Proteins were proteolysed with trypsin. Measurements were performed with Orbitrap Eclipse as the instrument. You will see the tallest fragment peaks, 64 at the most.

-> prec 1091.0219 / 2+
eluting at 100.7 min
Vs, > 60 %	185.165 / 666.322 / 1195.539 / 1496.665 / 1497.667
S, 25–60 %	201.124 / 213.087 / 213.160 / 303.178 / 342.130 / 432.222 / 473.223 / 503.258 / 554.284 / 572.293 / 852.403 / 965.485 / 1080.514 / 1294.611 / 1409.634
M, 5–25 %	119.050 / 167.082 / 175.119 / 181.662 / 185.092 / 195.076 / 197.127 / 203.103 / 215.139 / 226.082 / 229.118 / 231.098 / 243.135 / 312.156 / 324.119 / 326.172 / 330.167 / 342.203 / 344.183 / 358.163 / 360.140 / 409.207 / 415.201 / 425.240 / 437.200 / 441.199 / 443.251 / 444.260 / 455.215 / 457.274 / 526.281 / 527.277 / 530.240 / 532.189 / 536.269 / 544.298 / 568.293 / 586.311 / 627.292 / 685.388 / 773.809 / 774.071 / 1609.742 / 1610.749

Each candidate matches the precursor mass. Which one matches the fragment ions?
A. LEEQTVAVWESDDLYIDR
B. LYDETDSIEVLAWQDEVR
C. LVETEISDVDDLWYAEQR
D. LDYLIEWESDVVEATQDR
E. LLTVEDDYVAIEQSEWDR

C
The b and y ions that match come to 2 for A, 1 for B, 17 for C, 2 for D and 1 for E.

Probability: 99%
Peak identities: 175.119 [y(1)], 185.165 [a(2)], 201.124 [internal-IS], 203.103 [internal-ET-CO], 213.087 [internal-ET-H2O], 213.160 [b(2)], 215.139 [internal-EI-CO], 229.118 [internal-VE], 231.098 [internal-ET], 243.135 [internal-EI], 303.178 [y(2)], 312.156 [internal-VET-H2O], 326.172 [internal-TEI-H2O], 330.167 [internal-VET], 342.130 [internal-ETE-H2O], 342.203 [b(3)], 344.183 [internal-TEI], 360.140 [internal-ETE], 415.201 [internal-DLW], 425.240 [b(4)-H2O], 432.222 [y(3)], 443.251 [b(4)], 473.223 [internal-ETEI], 503.258 [y(4)], 544.298 [a(5)], 554.284 [b(5)-H2O], 572.293 [b(5)], 666.322 [y(5)], 852.403 [y(6)], 965.485 [y(7)], 1080.514 [y(8)], 1195.539 [y(9)], 1294.611 [y(10)], 1409.634 [y(11)], 1496.665 [y(12)], 1497.667 [y(12) iso1], 1609.742 [y(13)], 1610.749 [y(13) iso1]